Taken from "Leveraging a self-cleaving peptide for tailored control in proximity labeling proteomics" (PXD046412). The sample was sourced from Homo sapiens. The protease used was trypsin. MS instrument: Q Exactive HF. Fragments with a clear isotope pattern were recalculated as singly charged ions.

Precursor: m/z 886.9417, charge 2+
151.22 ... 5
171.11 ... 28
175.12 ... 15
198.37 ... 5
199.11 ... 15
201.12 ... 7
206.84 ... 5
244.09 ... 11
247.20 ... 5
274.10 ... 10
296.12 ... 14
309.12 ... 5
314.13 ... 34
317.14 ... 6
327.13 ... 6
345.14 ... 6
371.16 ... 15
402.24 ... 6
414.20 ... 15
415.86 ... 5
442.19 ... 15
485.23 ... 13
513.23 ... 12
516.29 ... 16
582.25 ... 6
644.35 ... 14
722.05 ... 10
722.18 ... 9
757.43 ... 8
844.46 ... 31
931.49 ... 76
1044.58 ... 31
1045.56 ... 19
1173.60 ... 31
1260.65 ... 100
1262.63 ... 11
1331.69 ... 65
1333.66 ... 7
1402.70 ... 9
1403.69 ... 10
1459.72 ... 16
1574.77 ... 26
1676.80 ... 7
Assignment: PTDGAASELSSIQNLNR
Confidence: 99%
Alternative assignments: n/a
Chemical formula: C72H121N23O29; Intensity explained: 85%; Species: Homo sapiens
Labelled peaks: [(1260.65, "y11"), (931.49, "y8"), (1331.69, "y12"), (314.13, "b3"), (1044.58, "y9"), (1173.60, "y10"), (844.46, "y7"), (171.11, "a2"), (1574.77, "y15"), (516.29, "y4"), (1459.72, "y14"), (175.12, "y1"), (371.16, "b4"), (199.11, "b2"), (414.20, "a5"), (442.19, "b5"), (644.35, "y5"), (296.12, "b3-H2O"), (485.23, "a6"), (513.23, "b6"), (244.09, "int(DGA)"), (274.10, "int(TDG)"), (1402.70, "y13"), (757.43, "y6"), (201.12, "int(LS)"), (402.24, "y3"), (582.25, "b7-H2O"), (345.14, "int(TDGA)")]